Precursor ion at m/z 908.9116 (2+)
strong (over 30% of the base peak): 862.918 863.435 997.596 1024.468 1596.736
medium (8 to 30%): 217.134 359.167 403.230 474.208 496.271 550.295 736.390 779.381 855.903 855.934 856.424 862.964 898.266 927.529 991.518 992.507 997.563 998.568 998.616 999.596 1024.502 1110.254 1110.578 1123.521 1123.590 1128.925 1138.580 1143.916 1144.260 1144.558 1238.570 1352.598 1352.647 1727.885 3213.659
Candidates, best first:
1. GYPFNDVC[Carbamidomethyl]QWFIDR [0.99]
Monoisotopic mass: 1815.8039 Da; Precursor mass error: +2.6 ppm; Share of listed intensity explained: 26%; Taxon: Mus musculus; Order not fixed by the main ion series: G1-Y2, P3-F4, C8-Q9, I12-R14
Peaks accounted for:
m/z 1596.736: y12
m/z 1024.468: y7
m/z 1352.598: y10
m/z 550.295: y4
m/z 1238.570: y9
m/z 403.230: y3
m/z 1123.521: y8
m/z 736.390: y5

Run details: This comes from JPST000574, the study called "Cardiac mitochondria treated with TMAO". This sample is of Mus musculus origin. Recorded for this sample: run type: fraction series; material: cardiac mitochondria; extract: SDS-PAGE in-gel tryptic digest. Proteolysis: trypsin. The data come from TripleTOF 5600.